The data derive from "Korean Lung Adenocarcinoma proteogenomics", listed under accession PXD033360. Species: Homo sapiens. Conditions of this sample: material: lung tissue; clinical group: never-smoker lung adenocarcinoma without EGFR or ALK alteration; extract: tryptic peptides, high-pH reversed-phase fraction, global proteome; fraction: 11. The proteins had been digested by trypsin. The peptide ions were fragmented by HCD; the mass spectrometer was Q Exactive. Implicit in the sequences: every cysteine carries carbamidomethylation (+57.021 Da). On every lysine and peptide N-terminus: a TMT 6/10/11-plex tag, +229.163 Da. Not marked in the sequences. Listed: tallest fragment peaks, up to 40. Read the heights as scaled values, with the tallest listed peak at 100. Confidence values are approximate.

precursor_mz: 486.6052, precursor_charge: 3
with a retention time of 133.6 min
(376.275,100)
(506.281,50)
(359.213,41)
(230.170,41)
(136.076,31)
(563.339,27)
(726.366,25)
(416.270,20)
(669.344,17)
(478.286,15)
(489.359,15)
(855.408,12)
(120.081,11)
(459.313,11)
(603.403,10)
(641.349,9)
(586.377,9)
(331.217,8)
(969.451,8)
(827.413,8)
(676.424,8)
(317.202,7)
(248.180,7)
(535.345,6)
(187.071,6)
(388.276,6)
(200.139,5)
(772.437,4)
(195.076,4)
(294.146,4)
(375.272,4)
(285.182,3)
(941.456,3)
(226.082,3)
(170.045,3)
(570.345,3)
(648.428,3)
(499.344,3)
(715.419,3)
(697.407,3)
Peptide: EFYGENIK (99%)
Mods: only the fixed ones; Calculated monoisotopic mass: 1456.7968 Da; Error: -2.1 ppm; Backbone bonds with an ion: 7 of 7; Protein match: Aldehyde dehydrogenase family 3 member A2 (ALDH3A2, P51648); Protein positions: 267-274; Organism: Homo sapiens; Order taken from the database: none
Peak assignments: 376.275 is y1, 489.359 is y2, 603.403 is y3, 359.213 is b1, 506.281 is b2, 669.344 is b3, 726.366 is b4, 855.408 is b5, 969.451 is b6, 586.377 is y3-NH3, 715.419 is y4-NH3, 772.437 is y5-NH3, 331.217 is a1, 478.286 is a2, 641.349 is a3, 827.413 is a5, 941.456 is a6, 187.071 is internal GE, 120.081 is imm. F, 136.076 is imm. Y, 230.170 is intact tag